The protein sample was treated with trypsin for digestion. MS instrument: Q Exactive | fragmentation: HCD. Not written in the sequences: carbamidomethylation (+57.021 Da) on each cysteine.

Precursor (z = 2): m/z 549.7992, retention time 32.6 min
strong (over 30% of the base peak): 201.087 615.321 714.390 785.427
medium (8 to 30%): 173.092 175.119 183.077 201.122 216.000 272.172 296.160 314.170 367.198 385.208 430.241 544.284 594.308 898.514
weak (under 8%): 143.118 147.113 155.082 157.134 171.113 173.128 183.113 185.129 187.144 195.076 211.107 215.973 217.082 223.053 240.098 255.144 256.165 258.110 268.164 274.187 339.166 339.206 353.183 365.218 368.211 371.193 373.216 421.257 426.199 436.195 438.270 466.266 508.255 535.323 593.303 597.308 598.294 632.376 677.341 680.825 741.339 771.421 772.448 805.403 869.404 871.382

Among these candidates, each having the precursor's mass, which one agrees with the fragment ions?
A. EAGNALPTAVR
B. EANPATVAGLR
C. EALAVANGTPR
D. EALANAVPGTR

EALAVANGTPR, choice C. Count the b and y ions that match: 5 for A, 3 for B, 12 for C and 8 for D.

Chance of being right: 99%
Assigned peaks:
175.119: y1
272.172: y2
373.216: y3
430.241: y4
544.284: y5
615.321: y6
714.390: y7
785.427: y8
898.514: y9
201.087: b2
314.170: b3
385.208: b4
255.144: y2-NH3
597.308: y6-H2O
598.294: y6-NH3
183.077: b2-H2O
296.160: b3-H2O
367.198: b4-H2O
466.266: b5-H2O
173.092: a2
143.118: internal-AV-CO
157.134: internal-AL-CO
171.113: internal-AV
185.129: internal-AL
256.165: internal-ALA